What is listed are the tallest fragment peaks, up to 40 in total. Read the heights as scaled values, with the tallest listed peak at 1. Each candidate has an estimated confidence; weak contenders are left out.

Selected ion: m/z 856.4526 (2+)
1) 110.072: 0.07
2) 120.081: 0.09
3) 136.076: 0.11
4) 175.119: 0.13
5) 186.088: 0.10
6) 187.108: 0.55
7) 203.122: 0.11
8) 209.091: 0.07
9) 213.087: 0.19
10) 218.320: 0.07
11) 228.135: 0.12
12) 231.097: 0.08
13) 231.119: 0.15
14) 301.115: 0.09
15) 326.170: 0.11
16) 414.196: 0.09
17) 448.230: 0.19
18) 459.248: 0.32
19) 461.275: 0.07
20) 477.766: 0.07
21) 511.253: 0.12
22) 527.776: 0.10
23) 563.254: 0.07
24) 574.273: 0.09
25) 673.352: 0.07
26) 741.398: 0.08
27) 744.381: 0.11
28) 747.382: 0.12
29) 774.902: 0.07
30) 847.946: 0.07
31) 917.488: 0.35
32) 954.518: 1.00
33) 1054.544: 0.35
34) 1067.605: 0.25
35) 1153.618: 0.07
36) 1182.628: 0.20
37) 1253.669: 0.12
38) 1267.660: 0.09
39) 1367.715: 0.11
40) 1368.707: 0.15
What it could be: {"VMLTNVHGIALDSWR": "almost certain"}
Modifications: none
Elemental formula: C76H122N22O21S
Monoisotopic mass: 1710.8876 Da
Precursor error: +1.8 ppm
Cleavages seen: 10 of 14
Precursor neutral mass: 1710.891 Da
What each peak is:
| m/z | ion |
|---|---|
| 175.119 | y1 +R |
| 448.230 | y3 +SW |
| 563.254 | y4 +D |
| 747.382 | y6 +AL |
| 917.488 | y8 +GI |
| 459.248 | y8++ |
| 1054.544 | y9 +H |
| 527.776 | y9++ |
| 1153.618 | y10 +V |
| 1267.660 | y11 +N |
| 1368.707 | y12 +T |
| 741.398 | y13++ +L |
| 231.119 | b2 +VM |
| 203.122 | a2 |
| 847.946 | precursor-NH3++ |
| 110.072 | imm H |

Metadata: Proteins were cut into peptides with trypsin. Which instrument? Q Exactive.